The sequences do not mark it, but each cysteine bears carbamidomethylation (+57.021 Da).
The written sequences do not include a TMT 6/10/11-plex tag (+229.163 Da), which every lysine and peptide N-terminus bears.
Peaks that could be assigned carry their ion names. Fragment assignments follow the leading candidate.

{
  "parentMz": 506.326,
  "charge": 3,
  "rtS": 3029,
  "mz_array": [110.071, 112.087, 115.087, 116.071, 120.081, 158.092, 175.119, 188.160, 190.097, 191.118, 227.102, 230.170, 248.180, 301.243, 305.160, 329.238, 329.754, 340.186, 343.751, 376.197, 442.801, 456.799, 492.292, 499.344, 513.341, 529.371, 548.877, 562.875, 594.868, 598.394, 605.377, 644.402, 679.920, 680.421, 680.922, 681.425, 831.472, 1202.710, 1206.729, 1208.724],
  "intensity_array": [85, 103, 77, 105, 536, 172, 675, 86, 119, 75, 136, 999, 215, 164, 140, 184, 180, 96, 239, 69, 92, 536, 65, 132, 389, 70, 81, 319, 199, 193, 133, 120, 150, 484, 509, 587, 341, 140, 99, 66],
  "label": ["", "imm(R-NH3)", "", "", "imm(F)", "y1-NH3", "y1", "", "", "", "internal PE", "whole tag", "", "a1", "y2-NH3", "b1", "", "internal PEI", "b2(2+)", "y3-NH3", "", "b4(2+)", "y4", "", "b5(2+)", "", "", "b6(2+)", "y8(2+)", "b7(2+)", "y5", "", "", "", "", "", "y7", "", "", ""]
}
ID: VKPEIVAFR
ID confidence: 99%
Alternative assignments: none found
Monoisotopic mass: 1515.9543 Da
Cleavages seen: 7 of 8
Source protein: Proteasome activator complex subunit 2 (PSME2, I3JHK6)
Location: 113-121
Species: Oreochromis niloticus
Neutral mass: 1515.956 Da
Residues the ladder does not order: P3-E4

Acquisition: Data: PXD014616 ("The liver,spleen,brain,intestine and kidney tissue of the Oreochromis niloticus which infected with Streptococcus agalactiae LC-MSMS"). Taxon: Oreochromis niloticus niloticus. Recorded for this sample: fraction: 10. The protease used was trypsin. The spectra come from Q Exactive, and fragmentation was by HCD.